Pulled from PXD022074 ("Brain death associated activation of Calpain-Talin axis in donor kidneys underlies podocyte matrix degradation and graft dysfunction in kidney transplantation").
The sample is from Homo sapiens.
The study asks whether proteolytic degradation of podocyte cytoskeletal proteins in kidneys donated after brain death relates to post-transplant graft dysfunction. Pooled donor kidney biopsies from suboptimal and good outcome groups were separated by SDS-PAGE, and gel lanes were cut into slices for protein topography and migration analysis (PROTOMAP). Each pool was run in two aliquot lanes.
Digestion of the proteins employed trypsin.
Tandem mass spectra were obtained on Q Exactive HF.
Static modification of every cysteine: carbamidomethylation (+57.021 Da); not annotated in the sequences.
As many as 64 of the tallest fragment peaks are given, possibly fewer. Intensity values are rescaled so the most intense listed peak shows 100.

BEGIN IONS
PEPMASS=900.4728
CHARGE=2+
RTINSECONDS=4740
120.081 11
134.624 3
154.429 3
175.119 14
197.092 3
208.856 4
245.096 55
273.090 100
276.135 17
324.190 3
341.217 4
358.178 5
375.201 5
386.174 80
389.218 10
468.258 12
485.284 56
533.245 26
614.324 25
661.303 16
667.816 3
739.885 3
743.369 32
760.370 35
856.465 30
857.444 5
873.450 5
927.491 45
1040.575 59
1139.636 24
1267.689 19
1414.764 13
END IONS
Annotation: 120.08 is imm(F); 175.12 is y1+; 245.10 is a2+; 273.09 is b2+; 276.14 is int FQ; 341.22 is int QVL; 358.18 is a3+; 375.20 is int FQV; 386.17 is b3+; 389.22 is int LFQ; 468.26 is y4-NH3+; 485.28 is y4+; 533.25 is b4+; 614.32 is y5+; 661.30 is b5+; 743.37 is y6+; 760.37 is b6+; 856.47 is y7+; 873.45 is b7+; 927.49 is y8+; 1040.58 is y9+; 1139.64 is y10+; 1267.69 is y11+; 1414.76 is y12+
First choice: [Delta:H(2)C(2)]-DMLFQVLALEEPNVR, fairly high, 85%; another sequence or form, very low, 15%
Modifications: an acetaldehyde adduct on the N-terminus; Theoretical neutral mass: 1798.9288 Da; Bond coverage: 11 of 14; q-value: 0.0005; Organism: Homo sapiens; Neutral mass: 1798.931 Da; Stretches of unproven order: D1-M2, P12-V14